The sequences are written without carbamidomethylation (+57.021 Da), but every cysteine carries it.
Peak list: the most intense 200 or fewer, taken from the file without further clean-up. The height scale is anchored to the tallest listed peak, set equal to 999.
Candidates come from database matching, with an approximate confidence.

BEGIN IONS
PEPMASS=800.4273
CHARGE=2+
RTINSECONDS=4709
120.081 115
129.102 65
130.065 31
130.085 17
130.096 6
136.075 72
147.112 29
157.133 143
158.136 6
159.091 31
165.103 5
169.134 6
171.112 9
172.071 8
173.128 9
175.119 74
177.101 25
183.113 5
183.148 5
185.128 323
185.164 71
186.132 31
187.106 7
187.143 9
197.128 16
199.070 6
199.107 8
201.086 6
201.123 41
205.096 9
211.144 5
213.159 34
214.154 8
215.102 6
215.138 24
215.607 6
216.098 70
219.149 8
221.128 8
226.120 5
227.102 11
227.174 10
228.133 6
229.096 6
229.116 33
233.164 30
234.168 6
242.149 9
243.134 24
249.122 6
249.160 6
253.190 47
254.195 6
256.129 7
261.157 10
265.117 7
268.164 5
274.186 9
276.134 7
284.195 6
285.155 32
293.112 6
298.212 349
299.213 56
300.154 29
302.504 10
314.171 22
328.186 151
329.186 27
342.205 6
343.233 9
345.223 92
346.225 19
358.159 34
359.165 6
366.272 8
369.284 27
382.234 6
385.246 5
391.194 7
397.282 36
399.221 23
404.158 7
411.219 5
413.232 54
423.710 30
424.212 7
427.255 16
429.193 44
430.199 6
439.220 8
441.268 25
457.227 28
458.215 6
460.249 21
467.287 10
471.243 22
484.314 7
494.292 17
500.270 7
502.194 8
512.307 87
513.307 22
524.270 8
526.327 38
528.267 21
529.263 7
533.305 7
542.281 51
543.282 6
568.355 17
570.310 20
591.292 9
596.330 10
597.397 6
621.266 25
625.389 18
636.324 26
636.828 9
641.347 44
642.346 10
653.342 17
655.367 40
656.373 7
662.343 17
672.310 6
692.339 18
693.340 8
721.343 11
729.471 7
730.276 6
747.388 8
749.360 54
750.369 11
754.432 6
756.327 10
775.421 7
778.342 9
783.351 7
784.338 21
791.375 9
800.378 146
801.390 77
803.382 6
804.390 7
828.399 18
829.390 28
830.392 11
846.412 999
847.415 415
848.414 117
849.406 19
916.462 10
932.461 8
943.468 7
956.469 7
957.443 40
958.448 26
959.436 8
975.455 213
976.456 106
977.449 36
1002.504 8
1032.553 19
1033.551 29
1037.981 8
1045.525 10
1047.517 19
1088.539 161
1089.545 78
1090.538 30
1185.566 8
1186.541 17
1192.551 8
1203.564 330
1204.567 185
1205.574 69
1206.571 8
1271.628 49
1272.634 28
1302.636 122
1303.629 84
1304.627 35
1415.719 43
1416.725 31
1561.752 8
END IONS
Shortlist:
1) AILVDLEPGTMDAVR	99%
Modifications: none | Formula: C69H118N18O23S | Backbone bonds with an ion: 13 of 14 | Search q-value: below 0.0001 | Protein: Tubulin beta chain (100114292, A0A7M7G7H9) | Taxon: Nasonia vitripennis | Neutral mass: 1598.840 Da | Order not fixed by the main ion series: A1-I2
Explained peaks:
| m/z | ion |
|---|---|
| 157.133 | a2 |
| 158.136 | a2 iso1 |
| 171.112 | int AV |
| 175.119 | y1 |
| 185.128 | b2 |
| 185.164 | int LV-CO |
| 186.132 | b2 iso1 |
| 187.106 | int VD-CO |
| 199.107 | int EP-CO |
| 201.123 | int DL-CO |
| 213.159 | int LV |
| 215.102 | int VD |
| 215.138 | int LE-CO |
| 227.102 | int EP |
| 227.174 | int IL |
| 229.116 | int DL |
| 243.134 | int LE |
| 256.129 | int PGT |
| 274.186 | y2 |
| 298.212 | b3 |
| 299.213 | b3 iso1 |
| 328.186 | int LVD |
| 329.186 | int LVD iso1 |
| 345.223 | y3 |
| 346.225 | y3 iso1 |
| 358.159 | int DLE |
| 359.165 | int DLE iso1 |
| 369.284 | a4 |
| 397.282 | b4 |
| 423.710 | y8++ |
| 424.212 | y8++ iso1 |
| 441.268 | int ILVD |
| 457.227 | int VDLE |
| 460.249 | y4 |
| 484.314 | a5 |
| 494.292 | b5-H2O |
| 502.194 | int PGTMD |
| 512.307 | b5 |
| 513.307 | b5 iso1 |
| 591.292 | y5 |
| 597.397 | a6 |
| 625.389 | b6 |
| 692.339 | y6 |
| 693.340 | y6 iso1 |
| 749.360 | y7 |
| 750.369 | y7 iso1 |
| 754.432 | b7 |
| 828.399 | y8-H2O |
| 829.390 | y8-NH3 |
| 830.392 | y8-NH3 iso1 |
| 846.412 | y8 |
| 847.415 | y8 iso1 |
| 848.414 | y8 iso2 |
| 957.443 | y9-H2O |
| 958.448 | y9-H2O iso1 |
| 975.455 | y9 |
| 976.456 | y9 iso1 |
| 1088.539 | y10 |
| 1089.545 | y10 iso1 |
| 1186.541 | y11-NH3 |
| 1203.564 | y11 |
| 1204.567 | y11 iso1 |
| 1205.574 | y11 iso2 |
| 1206.571 | y11 iso3 |
| 1302.636 | y12 |
| 1303.629 | y12 iso1 |
| 1304.627 | y12 iso2 |
| 1415.719 | y13 |
| 1416.725 | y13 iso1 |

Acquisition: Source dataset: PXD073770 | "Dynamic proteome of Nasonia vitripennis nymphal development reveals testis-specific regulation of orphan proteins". Organism: Nasonia vitripennis. The digesting enzyme was trypsin. What were the spectra measured on? Q Exactive HF.